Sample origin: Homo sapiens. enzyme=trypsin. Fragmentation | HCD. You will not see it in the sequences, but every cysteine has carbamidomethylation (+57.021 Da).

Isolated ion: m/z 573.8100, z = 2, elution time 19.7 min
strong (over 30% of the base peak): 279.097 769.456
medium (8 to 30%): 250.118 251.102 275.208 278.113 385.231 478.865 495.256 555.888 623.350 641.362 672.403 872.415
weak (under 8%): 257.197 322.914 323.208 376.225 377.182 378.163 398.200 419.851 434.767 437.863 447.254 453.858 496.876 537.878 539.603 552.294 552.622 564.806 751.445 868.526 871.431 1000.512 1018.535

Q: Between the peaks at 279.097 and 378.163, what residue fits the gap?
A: The difference is 99.066, which corresponds to valine (V), residue mass 99.068.

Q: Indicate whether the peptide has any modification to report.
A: Yes, it bears deamidation on N1.

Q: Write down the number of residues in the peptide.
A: It contains 10 residues.

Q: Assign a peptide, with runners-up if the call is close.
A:
1. N(deam)YVPPKGDKK, probability 98%

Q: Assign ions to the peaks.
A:
- y2, 275.208
- y4, 447.254
- y6, 672.403
- y7, 769.456
- y7^2+, 385.231
- y8, 868.526
- y8^2+, 434.767
- b2, 279.097
- b3, 378.163
- b8, 872.415
- b9, 1000.512
- y2-18, 257.197
- y7-18, 751.445
- y7-18^2+, 376.225
- a2, 251.102
- prec-18^2+, 564.806
- int(PPK), 323.208
- int(PKGD), 398.200
- int(PPKGD), 495.256
- int(PPKGDK), 623.350

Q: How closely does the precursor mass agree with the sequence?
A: -2.3 ppm, based on a calculated m/z of 573.8113.